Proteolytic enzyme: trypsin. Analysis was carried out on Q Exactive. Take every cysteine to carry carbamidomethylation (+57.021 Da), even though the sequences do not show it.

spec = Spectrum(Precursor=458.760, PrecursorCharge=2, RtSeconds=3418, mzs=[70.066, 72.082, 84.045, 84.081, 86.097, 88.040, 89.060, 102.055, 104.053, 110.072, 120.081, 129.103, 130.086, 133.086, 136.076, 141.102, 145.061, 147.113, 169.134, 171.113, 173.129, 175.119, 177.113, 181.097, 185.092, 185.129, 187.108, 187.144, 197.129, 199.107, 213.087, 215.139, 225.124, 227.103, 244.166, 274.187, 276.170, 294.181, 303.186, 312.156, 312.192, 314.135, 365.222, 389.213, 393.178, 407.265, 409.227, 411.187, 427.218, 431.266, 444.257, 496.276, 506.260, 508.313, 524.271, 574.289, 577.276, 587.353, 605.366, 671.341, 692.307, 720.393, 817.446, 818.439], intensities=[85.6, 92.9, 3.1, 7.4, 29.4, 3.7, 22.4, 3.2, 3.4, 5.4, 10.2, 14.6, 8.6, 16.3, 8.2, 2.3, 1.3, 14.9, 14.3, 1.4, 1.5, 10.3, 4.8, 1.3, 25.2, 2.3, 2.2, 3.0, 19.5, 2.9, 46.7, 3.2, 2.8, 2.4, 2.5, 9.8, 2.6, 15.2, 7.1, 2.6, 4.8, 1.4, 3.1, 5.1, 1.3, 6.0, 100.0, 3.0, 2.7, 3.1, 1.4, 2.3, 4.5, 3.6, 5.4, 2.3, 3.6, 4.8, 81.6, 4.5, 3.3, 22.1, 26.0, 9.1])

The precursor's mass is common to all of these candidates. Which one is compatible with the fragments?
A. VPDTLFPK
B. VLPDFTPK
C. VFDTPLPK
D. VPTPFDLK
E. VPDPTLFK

The answer is VPDPTLFK, option E. Matching the b and y ions to the spectrum gives 9 for A, 4 for B, 4 for C, 5 for D and 11 for E.

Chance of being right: 99%
Annotated peaks: 70.066 (immonium P), 72.082 (immonium V), 84.081 (immonium K-NH3), 86.097 (immonium L/I), 88.040 (immonium D), 120.081 (immonium F), 129.103 (y1-H2O), 130.086 (y1-NH3), 147.113 (y1), 169.134 (a2), 171.113 (internal-PT-CO), 181.097 (internal-PT-H2O), 185.092 (internal-PD-CO), 187.144 (internal-TL-CO), 197.129 (b2), 199.107 (internal-PT), 213.087 (internal-PD), 215.139 (internal-TL), 276.170 (y2-H2O), 294.181 (y2), 303.186 (y5(2+)), 312.156 (b3), 312.192 (internal-PTL), 314.135 (internal-DPT), 407.265 (y3), 409.227 (y7(2+)), 411.187 (internal-PDPT), 427.218 (internal-DPTL), 508.313 (y4), 524.271 (internal-PDPTL), 587.353 (y5-H2O), 605.366 (y5), 671.341 (internal-PDPTLF), 720.393 (y6), 817.446 (y7)